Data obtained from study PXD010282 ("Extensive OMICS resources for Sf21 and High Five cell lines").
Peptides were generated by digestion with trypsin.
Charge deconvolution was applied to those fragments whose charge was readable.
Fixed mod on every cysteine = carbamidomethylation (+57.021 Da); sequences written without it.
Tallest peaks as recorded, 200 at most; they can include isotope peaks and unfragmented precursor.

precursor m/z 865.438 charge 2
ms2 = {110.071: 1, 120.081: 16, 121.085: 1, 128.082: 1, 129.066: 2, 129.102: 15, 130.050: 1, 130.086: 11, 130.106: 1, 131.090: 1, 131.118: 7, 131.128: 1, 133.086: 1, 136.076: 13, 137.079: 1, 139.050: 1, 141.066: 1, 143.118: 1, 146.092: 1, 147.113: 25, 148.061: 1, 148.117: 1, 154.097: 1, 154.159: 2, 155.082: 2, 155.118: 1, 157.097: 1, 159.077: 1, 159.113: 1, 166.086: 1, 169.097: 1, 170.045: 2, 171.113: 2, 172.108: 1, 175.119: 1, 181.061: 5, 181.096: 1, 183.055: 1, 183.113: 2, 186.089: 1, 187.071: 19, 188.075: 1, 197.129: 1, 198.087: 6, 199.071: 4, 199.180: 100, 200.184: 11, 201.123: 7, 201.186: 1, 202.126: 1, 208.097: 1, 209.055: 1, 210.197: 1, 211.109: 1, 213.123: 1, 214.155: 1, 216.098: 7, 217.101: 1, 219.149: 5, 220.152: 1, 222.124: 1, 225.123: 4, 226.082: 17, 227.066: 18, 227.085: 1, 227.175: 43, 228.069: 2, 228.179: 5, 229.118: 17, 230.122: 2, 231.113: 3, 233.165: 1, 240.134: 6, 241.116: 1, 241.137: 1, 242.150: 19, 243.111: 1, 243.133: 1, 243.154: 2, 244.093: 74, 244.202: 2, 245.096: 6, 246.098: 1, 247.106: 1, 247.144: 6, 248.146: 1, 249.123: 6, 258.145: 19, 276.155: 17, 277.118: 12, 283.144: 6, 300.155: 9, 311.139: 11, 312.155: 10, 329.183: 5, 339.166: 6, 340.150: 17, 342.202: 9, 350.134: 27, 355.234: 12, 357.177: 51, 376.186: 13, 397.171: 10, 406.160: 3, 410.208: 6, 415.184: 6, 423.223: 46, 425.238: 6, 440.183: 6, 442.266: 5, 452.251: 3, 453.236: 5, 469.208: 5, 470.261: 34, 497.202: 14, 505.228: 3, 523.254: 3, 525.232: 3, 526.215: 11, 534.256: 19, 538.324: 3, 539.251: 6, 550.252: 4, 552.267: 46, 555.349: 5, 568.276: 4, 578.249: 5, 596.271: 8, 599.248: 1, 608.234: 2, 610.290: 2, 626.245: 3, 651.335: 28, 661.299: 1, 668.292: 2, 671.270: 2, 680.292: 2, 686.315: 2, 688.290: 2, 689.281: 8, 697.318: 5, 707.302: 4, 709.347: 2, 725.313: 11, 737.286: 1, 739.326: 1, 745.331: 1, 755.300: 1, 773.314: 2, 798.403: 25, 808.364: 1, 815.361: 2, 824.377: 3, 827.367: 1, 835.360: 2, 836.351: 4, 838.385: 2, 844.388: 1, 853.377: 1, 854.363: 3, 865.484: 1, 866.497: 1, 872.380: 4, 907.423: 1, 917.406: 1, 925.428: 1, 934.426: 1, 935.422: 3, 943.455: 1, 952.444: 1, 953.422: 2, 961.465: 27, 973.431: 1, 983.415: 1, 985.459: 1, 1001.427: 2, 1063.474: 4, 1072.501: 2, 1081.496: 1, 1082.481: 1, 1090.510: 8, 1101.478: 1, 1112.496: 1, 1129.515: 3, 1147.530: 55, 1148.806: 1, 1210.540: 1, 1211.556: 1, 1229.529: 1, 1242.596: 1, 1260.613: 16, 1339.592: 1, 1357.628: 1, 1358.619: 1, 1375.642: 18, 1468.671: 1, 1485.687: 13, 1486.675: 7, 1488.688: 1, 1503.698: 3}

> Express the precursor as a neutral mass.
1728.861 Da, which is the difference m/z − 1.00728 multiplied by 2.

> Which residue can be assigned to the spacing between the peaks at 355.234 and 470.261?
Difference 115.027, in line with aspartate (D) (residue mass 115.027).

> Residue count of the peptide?
Number of residues: 14.

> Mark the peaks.
immonium F (120.081), immonium F M+1 (121.085), y(1)-H2O (129.102), y(1)-NH3 (130.086), y(1)-H2O M+1 (130.106), y(1)-NH3 M+1 (131.090), immonium Y (136.076), immonium Y M+1 (137.079), internal IG-CO (143.118), y(1) (147.113), y(1) M+1 (148.117), internal GE-CO (159.077), internal IG (171.113), internal GE (187.071), internal GE M+1 (188.075), a(2) (199.180), a(2) M+1 (200.184), internal DI-CO (201.123), a(2) M+2 (201.186), internal DI-CO M+1 (202.126), internal LQ-CO (214.155), internal QD-CO (216.098), internal QD-CO M+1 (217.101), internal FV-CO (219.149), internal FV-CO M+1 (220.152), b(2) (227.175), b(2) M+1 (228.179), internal DI (229.118), internal DI M+1 (230.122), internal LQ (242.150), internal LQ M+1 (243.154), internal QD (244.093), internal QD M+1 (245.096), internal QD M+2 (246.098), internal FV (247.144), internal FV M+1 (248.146), internal EF-CO (249.123), y(2)-H2O (258.145), y(2) (276.155), internal EF (277.118), internal YF-CO (283.144), internal IGE (300.155), internal YF (311.139), internal GEY (350.134), b(3) (355.234), internal LQD (357.177), internal FVE (376.186), internal EFE (406.160), internal YFV (410.208), internal DIGE (415.184), y(3) (423.223), internal EYF (440.183), a(4) (442.266), b(4)-H2O (452.251), b(4)-NH3 (453.236), b(4) (470.261), internal GEYF (497.202), internal VEFE (505.228), internal FVEF (523.254), y(4)-H2O (534.256), internal EYFV (539.251), y(4) (552.267), y(5) (651.335), y(6) (798.403), y(7)-H2O (943.455), y(7) (961.465), y(8)-H2O (1072.501), y(8) (1090.510), y(9)-H2O (1129.515), y(9) (1147.530), y(10)-H2O (1242.596), y(10) (1260.613), y(11)-H2O (1357.628), y(11)-NH3 (1358.619), y(11) (1375.642), y(12)-H2O (1485.687), y(12) (1503.698)

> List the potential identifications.
LLQDIGEYFVEFEK, probability 0.99

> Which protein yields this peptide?
Atlastin-like (LOC118270409, A0A9R0DWA5, Spodoptera frugiperda), residues 570 to 583.

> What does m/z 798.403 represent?
You are looking at y(6) at m/z 798.403, which corresponds to the last 6 residues (FVEFEK), charge 1+.

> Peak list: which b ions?
b2, b3 and b4.

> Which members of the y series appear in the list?
y1, y2, y3, y4, y5, y6, y7, y8, y9, y10, y11 and y12.